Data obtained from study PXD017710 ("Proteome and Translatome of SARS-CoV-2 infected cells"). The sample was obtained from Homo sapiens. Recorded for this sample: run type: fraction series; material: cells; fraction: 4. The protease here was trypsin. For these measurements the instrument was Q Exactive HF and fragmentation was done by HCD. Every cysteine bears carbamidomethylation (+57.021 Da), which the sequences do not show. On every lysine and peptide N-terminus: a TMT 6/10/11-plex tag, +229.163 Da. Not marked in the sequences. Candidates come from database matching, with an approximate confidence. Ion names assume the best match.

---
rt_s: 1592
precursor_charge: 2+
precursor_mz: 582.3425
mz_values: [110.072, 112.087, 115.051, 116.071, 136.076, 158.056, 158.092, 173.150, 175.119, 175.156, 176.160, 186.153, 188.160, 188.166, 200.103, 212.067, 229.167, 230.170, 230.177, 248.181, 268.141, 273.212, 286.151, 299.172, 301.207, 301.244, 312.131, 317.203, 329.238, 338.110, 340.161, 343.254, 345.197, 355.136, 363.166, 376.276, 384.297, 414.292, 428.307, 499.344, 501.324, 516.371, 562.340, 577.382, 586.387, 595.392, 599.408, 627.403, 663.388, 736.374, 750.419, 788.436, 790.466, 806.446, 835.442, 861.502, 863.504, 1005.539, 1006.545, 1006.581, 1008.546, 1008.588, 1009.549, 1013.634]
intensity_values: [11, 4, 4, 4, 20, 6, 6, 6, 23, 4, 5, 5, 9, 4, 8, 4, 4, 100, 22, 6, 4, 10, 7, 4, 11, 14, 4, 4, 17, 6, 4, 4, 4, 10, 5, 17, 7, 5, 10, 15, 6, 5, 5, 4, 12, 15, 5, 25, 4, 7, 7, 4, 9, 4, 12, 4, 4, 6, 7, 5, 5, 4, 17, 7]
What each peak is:
230.170 → intact tag
627.403 → b4
175.119 → y1
136.076 → Y immonium
329.238 → b1
499.344 → b3
301.244 → a1
835.442 → y7
428.307 → b2
790.466 → b5
286.151 → y2-NH3
736.374 → y6
158.092 → y1-NH3
363.166 → internal-AQY
599.408 → a4
112.087 → R-NH3 immonium
299.172 → internal-VAQ
861.502 → b6
Assignment: VVAQYAQR
Estimated confidence: 99%
Modifications: only the fixed ones
Bonds covered: 7 of 7
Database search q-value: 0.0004
Residues whose order the peaks leave open: none